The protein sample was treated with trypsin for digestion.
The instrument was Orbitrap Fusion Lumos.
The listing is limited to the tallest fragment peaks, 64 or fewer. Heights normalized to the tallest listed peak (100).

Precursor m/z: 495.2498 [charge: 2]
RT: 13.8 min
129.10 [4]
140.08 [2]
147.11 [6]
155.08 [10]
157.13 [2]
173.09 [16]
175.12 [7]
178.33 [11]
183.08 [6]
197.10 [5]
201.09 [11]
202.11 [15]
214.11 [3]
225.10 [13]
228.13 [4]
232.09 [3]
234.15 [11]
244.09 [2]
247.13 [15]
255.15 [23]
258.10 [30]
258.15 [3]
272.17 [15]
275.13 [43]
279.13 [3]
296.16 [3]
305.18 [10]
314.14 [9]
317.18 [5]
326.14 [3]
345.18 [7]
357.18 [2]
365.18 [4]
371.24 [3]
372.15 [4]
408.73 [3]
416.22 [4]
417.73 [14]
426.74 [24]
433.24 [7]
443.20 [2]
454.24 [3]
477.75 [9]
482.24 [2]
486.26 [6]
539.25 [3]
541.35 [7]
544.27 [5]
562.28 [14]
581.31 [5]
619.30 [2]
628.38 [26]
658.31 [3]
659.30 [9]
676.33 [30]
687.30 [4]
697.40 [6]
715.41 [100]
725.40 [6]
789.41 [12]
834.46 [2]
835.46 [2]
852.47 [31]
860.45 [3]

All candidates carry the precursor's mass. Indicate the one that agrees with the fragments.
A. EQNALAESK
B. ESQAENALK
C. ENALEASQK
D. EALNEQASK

D, peptide EALNEQASK. Match counts for b and y ions: 5 for A, 2 for B, 5 for C and 9 for D.

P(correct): 99%
Fragment matches:
- y6, 676.33
- a2, 173.09
- y5, 562.28
- y7, 789.41
- y2, 234.15
- b2, 201.09
- y3, 305.18
- y6-NH3, 659.30
- y4, 433.24
- y1, 147.11
- b2-H2O, 183.08
- y5-H2O, 544.27
- y1-H2O, 129.10
- y4-NH3, 416.22
- int. NEQ, 372.15
- b3-H2O, 296.16
- b5-H2O, 539.25
- y8, 860.45
- y6-H2O, 658.31
- int. LNE, 357.18